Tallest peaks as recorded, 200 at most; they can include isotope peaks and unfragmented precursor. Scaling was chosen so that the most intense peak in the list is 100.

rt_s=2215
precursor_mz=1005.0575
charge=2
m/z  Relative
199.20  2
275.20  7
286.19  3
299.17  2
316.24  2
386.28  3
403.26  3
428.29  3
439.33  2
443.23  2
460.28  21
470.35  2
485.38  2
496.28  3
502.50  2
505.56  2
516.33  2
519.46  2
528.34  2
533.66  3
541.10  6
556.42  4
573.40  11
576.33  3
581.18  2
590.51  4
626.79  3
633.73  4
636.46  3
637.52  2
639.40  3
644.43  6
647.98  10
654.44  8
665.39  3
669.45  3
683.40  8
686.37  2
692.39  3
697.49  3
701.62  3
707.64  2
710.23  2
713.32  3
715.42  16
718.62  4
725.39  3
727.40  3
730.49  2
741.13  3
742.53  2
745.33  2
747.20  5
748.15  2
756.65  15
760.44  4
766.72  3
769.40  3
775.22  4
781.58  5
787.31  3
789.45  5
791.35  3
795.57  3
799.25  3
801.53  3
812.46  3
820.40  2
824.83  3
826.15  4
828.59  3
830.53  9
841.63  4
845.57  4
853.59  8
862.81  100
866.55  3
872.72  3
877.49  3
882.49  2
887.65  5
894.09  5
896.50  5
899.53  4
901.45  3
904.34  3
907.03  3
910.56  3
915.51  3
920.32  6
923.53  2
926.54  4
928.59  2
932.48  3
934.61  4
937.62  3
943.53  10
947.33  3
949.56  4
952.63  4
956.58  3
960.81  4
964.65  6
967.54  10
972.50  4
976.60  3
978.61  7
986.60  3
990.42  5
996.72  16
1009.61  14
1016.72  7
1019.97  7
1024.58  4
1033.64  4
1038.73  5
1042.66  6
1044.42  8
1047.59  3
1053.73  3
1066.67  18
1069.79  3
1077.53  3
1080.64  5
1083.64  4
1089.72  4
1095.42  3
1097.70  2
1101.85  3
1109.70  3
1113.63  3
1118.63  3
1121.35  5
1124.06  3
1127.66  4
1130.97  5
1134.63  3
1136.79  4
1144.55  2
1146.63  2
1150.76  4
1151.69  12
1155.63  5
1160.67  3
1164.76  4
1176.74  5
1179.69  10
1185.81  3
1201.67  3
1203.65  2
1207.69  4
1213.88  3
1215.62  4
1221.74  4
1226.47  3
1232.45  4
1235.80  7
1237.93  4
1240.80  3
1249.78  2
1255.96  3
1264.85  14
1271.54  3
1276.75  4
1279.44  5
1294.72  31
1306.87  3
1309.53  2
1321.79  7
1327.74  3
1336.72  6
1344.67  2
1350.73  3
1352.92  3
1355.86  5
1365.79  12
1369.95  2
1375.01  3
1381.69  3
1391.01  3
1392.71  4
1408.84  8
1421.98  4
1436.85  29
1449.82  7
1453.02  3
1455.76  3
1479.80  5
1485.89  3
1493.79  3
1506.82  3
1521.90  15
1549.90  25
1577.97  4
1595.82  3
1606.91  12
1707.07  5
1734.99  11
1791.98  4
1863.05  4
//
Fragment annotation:
* 275.20 = y3
* 403.26 = y4
* 460.28 = y5
* 573.40 = y6
* 644.43 = y7
* 715.42 = y8
* 830.53 = y9
* 943.53 = y10
* 1042.66 = y11
* 1355.86 = y14
* 756.65 = y15^2
* 862.81 = y17^2
* 286.19 = b3
* 654.44 = b6
* 967.54 = b9
* 1066.67 = b10
* 1179.69 = b11
* 1294.72 = b12
* 647.98 = b12^2
* 1365.79 = b13
* 683.40 = b13^2
* 1436.85 = b14
* 1549.90 = b15
* 1606.91 = b16
* 1734.99 = b17
* 1791.98 = b18
* 1863.05 = b19
* 386.28 = y4-17
* 443.23 = y5-17
* 812.46 = y9-18
* 926.54 = y10-17
* 1024.58 = y11-18
* 949.56 = b9-18
* 1276.75 = b12-18
* 1151.69 = a11
* 1408.84 = a14
* 1521.90 = a15
Candidate peptides:
1. AVDPDRSLLVLDAAIGQGAK | very strong
Modifications: none | Molecular formula: C87H149N25O29 | Calculated mass: 2008.0953 Da | Share of listed intensity explained: 44% | Bond coverage: 14 of 19 | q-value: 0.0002 | Precursor neutral mass: 2008.100 Da

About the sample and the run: The protease here was trypsin. Spectra were acquired on Orbitrap Fusion Lumos. Fragments were measured at unit resolution, so match them within 0.5 m/z.